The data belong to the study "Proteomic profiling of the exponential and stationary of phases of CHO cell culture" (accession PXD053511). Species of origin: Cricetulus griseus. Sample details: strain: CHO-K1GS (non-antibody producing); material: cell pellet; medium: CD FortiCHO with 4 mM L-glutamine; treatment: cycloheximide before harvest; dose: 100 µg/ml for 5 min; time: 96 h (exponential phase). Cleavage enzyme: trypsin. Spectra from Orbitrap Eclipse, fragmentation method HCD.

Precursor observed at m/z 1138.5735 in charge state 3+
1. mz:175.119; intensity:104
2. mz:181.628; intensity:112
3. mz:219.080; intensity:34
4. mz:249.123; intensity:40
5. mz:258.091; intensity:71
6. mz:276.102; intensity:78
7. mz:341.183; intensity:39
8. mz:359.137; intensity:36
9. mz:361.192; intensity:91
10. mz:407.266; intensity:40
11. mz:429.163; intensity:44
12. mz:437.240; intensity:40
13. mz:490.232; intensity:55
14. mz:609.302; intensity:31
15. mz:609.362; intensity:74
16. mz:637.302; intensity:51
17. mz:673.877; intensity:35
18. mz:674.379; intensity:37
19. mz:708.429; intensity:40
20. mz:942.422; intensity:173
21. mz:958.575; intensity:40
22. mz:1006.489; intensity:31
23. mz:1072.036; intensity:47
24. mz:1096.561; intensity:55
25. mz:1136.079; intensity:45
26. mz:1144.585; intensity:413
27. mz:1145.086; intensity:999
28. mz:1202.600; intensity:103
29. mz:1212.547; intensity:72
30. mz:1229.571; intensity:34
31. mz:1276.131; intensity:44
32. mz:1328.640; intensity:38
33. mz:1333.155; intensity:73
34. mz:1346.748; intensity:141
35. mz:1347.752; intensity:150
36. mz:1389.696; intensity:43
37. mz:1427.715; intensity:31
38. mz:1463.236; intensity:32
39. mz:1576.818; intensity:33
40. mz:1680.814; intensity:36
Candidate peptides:
1. MSGITFLNFDPPIEEFNDPYQHLVTTFIK: 0.90
PTMs: none
Matched intensity: 64%
Protein's organism: Cricetulus griseus
Order not fixed by the main ion series: M1-S2, I4-T5, L7-D10, P11-D18, P19-Q21, H22-L23, F27-K29
Annotation: 219.08 = b2, 258.09 = b3-18, 276.10 = b3, 407.27 = y3, 437.24 = internal PPIE, 490.23 = b5, 609.30 = a6, 609.36 = y5, 637.30 = b6, 673.88 = y11^2, 674.38 = y11^2 iso1, 708.43 = y6, 958.58 = y8, 1136.08 = y19-17^2, 1144.59 = y19^2, 1145.09 = y19^2 iso1, 1346.75 = y11, 1347.75 = y11 iso1